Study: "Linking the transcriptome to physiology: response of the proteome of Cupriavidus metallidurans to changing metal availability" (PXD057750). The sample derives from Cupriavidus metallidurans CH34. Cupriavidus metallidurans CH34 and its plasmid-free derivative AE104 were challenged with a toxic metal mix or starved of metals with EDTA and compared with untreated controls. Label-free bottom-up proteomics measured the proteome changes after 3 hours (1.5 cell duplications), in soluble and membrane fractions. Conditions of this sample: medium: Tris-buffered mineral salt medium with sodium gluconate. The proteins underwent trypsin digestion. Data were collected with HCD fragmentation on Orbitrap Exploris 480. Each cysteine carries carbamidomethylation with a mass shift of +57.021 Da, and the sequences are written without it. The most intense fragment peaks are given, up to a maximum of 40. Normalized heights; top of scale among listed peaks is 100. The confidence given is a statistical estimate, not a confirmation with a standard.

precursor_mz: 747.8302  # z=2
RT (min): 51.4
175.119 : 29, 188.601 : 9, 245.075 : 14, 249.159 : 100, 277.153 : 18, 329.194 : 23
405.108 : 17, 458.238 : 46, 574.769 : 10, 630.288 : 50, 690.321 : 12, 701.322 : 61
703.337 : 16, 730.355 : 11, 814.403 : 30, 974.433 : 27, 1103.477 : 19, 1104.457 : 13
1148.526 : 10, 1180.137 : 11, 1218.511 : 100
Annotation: y1 +R (175.119) | y3 +GP (329.194) | y4 +E (458.238) | y6 +GD (630.288) | y7 +A (701.322) | y8 +L (814.403) | y9 +C (974.433) | y10 +E (1103.477) | y11 +D (1218.511) | b2 +YI (277.153) | a2 (249.159) | internal DE (245.075) | internal DEC (405.108)
Suggested sequence: YIDECLAGDEGPR
Probability: 99%
Modifications: only the fixed ones
Molecular formula: C62H95N17O24S
Calculated mass: 1493.6457 Da
Error: +0.1 ppm
Explained intensity: 85%
Bonds covered: 9 of 12
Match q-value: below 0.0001
Organism: Cupriavidus metallidurans
Neutral mass: 1493.646 Da